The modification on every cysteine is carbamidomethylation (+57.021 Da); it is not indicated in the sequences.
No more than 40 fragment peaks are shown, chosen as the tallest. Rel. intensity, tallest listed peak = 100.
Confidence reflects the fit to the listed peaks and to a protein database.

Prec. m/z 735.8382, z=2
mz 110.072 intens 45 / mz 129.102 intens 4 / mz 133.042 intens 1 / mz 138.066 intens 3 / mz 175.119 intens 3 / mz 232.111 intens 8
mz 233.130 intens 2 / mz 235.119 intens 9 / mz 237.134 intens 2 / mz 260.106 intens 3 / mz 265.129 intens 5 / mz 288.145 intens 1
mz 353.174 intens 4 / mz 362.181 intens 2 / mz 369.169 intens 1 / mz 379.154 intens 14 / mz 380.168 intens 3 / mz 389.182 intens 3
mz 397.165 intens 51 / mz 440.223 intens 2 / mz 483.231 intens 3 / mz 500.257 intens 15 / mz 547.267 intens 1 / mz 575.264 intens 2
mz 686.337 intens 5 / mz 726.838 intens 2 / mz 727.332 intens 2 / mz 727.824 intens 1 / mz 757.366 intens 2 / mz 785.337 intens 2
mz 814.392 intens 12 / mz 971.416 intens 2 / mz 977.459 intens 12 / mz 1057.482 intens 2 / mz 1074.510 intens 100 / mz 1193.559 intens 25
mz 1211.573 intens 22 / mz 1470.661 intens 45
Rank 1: [-17.0265]-QTPSPVNYMHADK (prob. 0.60)
Marked peaks: {"110.072": "immonium H", "129.102": "y(1)-H2O", "379.154": "b(4)-H2O", "397.165": "b(4)", "726.838": "parent-H2O 2+", "727.332": "parent-NH3 2+", "977.459": "y(8)", "1057.482": "y(9)-NH3", "1074.510": "y(9)", "1470.661": "parent"}

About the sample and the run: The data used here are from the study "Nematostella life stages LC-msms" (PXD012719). Sample organism: Nematostella vectensis. The protease here was trypsin. The measurements were made on Q Exactive. Where isotope peaks gave a fragment's charge, it was converted to its singly charged m/z.